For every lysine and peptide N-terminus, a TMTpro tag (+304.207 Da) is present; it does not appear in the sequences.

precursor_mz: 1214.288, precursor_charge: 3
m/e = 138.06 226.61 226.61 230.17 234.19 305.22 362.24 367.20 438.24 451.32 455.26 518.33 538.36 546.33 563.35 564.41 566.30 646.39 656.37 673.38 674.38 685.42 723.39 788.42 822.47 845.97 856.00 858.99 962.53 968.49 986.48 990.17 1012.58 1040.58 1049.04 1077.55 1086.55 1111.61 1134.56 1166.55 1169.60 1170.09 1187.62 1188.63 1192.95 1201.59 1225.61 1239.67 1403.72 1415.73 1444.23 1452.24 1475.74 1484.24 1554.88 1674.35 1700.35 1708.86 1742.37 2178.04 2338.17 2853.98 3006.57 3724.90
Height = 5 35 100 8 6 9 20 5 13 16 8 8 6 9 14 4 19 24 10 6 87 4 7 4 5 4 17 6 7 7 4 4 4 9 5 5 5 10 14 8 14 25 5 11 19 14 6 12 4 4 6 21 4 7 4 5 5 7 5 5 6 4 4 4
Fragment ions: {"whole tag": 305.22, "b1": 362.24, "internal PPTA": 367.20, "internal PPTAA": 438.24, "y1": 451.32, "a3": 518.33, "y2": 538.36, "b3": 546.33, "internal PPTAAQ": 566.30, "a4": 646.39, "b4-H2O": 656.37, "b4": 674.38, "y3": 685.42, "y10++": 723.39, "y6": 962.53, "a8": 1012.58, "b8": 1040.58, "b9": 1111.61, "y19-CH4SO++": 1169.60, "y19-CH4SO++ isotope": 1170.09, "y8": 1188.63, "parent-CH4SO+++": 1192.95, "y19++": 1201.59, "b10": 1239.67, "y25-CH4SO++": 1452.24, "y25++": 1484.24, "b19-H2O": 2178.04, "y19-CH4SO": 2338.17}
Sequences that fit:
- GPSQPPTAAQPSGPVNM(+15.99)EETRPEGGYFSK | 0.90
Calculated mass: 3639.8125 Da; Bond coverage: 12 of 28; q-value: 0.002; Source protein: PALM2-AKAP2 fusion protein (Pakap, O54931); Measured neutral mass: 3639.842 Da; Residues whose order the peaks leave open: P2-S3, P5-A8, P11-E19, T20-R21, P22-E23, G24-Y26

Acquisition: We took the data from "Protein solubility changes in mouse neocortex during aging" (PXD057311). Sample source (organism): Mus musculus. The study examines how protein solubility changes in mouse neocortex during aging, profiling the insoluble proteome (insolubilome) as a readout of proteostasis. Neocortex tissue fractions from mice of different ages were labelled with 18-plex TMT, pooled and fractionated, so every run contains all conditions. Conditions of this sample: run type: fraction series; material: neocortex; fraction: basic pH fraction 64. Digest: trypsin. The measurements used Orbitrap Exploris 480 as the mass spectrometer and HCD for fragmentation.